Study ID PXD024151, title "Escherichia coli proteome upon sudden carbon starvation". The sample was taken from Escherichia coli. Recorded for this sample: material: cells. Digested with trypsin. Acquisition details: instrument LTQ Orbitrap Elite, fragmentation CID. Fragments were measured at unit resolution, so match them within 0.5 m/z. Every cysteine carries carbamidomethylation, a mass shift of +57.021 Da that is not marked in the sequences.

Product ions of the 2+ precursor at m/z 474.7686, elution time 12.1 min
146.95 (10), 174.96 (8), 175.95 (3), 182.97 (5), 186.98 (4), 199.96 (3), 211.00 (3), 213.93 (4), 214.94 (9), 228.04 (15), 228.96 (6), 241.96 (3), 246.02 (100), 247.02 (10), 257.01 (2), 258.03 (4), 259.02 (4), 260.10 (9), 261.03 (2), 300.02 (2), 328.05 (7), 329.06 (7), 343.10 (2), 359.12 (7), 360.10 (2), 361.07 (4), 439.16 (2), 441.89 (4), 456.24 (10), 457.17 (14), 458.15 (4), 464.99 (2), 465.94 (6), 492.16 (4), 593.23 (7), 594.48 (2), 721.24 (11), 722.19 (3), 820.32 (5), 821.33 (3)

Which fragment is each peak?
y1 174.96
b2-NH3 211.00
y2-H2O 213.93
y2-NH3 214.94
b2 228.04
a3 328.05
y3 329.06
y6^2+ 361.07
b4-H2O 439.16
b4 457.17
b4 iso1 458.15
y4 492.16
y5 593.23
y6 721.24
y6 iso1 722.19
y7 820.32
y7 iso1 821.33

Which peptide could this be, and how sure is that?
KVQTYPGR (0.99)

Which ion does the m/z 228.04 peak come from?
The ion b2 gives the peak at m/z 228.04; it corresponds to the first 2 residues (KV), charge 1+.

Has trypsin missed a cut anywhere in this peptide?
The peptide has 1, after K1.

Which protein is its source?
Glycerophosphodiester phosphodiesterase, periplasmic (glpQ, P09394), residues 128 to 135.